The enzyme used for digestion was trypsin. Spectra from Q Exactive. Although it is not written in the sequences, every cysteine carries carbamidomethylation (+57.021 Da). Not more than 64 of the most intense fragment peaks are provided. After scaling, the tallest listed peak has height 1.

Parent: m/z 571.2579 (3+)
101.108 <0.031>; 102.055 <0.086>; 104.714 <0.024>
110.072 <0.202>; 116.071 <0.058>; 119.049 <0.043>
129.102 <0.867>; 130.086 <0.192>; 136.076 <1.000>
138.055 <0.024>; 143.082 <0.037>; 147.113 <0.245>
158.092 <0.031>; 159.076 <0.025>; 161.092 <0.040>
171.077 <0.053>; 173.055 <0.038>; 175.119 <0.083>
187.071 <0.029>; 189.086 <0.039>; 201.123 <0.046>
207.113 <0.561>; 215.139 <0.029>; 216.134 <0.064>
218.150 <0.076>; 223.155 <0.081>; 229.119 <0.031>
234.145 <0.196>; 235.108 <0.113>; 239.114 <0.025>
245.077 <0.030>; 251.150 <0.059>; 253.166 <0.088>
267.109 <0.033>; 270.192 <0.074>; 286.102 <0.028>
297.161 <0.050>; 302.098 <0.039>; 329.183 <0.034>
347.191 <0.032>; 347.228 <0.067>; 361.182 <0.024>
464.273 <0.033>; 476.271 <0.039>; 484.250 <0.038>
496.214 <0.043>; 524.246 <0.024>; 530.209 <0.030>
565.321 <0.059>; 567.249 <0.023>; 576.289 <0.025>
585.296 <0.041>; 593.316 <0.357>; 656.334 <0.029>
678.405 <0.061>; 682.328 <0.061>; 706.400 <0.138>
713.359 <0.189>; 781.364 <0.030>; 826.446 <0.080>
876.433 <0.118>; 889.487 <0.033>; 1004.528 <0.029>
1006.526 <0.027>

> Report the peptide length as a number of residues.
Number of residues: 16.

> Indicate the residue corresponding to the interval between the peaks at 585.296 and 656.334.
A difference of 71.038 is observed; it matches alanine (A), residue mass 71.037.

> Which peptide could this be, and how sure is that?
AYSTDSNM[Oxidation]LGATHEAK
Confidence in the match: very strong
Alternative assignments: n/a

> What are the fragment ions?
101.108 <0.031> [immonium K]; 102.055 <0.086> [immonium E]; 104.714 <0.024> [?]
110.072 <0.202> [immonium H]; 116.071 <0.058> [?]; 119.049 <0.043> [?]
129.102 <0.867> [y1-H2O+]; 130.086 <0.192> [y1-NH3+]; 136.076 <1.000> [immonium Y]
138.055 <0.024> [?]; 143.082 <0.037> [?]; 147.113 <0.245> [y1+]
158.092 <0.031> [?]; 159.076 <0.025> [?]; 161.092 <0.040> [internal-ST-CO]
171.077 <0.053> [internal-ST-H2O]; 173.055 <0.038> [?]; 175.119 <0.083> [?]
187.071 <0.029> [?]; 189.086 <0.039> [internal-ST]; 201.123 <0.046> [y2-NH3+]
207.113 <0.561> [a2+]; 215.139 <0.029> [?]; 216.134 <0.064> [?]
218.150 <0.076> [y2+]; 223.155 <0.081> [?]; 229.119 <0.031> [?]
234.145 <0.196> [?]; 235.108 <0.113> [b2+]; 239.114 <0.025> [internal-TH]
245.077 <0.030> [?]; 251.150 <0.059> [?]; 253.166 <0.088> [?]
267.109 <0.033> [internal-HE]; 270.192 <0.074> [?]; 286.102 <0.028> [?]
297.161 <0.050> [?]; 302.098 <0.039> [?]; 329.183 <0.034> [y3-H2O+]
347.191 <0.032> [y3+]; 347.228 <0.067> [?]; 361.182 <0.024> [?]
464.273 <0.033> [?]; 476.271 <0.039> [?]; 484.250 <0.038> [y4+]
496.214 <0.043> [?]; 524.246 <0.024> [?]; 530.209 <0.030> [?]
565.321 <0.059> [?]; 567.249 <0.023> [?]; 576.289 <0.025> [?]
585.296 <0.041> [y5+]; 593.316 <0.357> [?]; 656.334 <0.029> [y6+]
678.405 <0.061> [?]; 682.328 <0.061> [?]; 706.400 <0.138> [?]
713.359 <0.189> [y7+]; 781.364 <0.030> [?]; 826.446 <0.080> [y8+]
876.433 <0.118> [?]; 889.487 <0.033> [?]; 1004.528 <0.029> [?]
1006.526 <0.027> [?]

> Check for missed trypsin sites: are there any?
No missed cleavages.